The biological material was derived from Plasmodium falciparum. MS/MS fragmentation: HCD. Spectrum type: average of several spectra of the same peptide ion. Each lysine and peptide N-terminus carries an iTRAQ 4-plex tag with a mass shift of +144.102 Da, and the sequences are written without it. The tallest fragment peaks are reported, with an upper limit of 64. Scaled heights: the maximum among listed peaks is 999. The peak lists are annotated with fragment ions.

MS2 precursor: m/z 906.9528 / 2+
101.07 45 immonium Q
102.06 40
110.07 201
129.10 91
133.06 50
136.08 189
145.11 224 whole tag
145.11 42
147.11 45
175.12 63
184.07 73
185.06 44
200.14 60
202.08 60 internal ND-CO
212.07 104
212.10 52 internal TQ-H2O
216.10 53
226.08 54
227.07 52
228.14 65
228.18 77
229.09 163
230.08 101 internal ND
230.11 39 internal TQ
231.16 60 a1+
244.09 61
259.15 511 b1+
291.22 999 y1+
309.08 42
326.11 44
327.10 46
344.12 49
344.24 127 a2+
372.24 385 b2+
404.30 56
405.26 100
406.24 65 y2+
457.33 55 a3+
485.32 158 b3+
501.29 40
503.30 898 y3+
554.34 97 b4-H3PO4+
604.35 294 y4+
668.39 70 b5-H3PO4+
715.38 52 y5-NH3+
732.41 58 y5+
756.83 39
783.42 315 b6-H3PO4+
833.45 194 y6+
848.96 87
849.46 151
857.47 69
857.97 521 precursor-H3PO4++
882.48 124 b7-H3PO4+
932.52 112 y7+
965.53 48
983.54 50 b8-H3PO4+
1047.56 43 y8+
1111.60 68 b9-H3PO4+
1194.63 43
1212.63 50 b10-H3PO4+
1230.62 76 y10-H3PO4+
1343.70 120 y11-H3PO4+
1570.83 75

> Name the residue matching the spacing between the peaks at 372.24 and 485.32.
The interval measures 113.08 and matches leucine or isoleucine (L/I), residue mass 113.08.

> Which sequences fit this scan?
NILS(+79.97)NDVTQTPDK (99%)

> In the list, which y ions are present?
y1, y2, y3, y4, y5, y6, y7 and y8.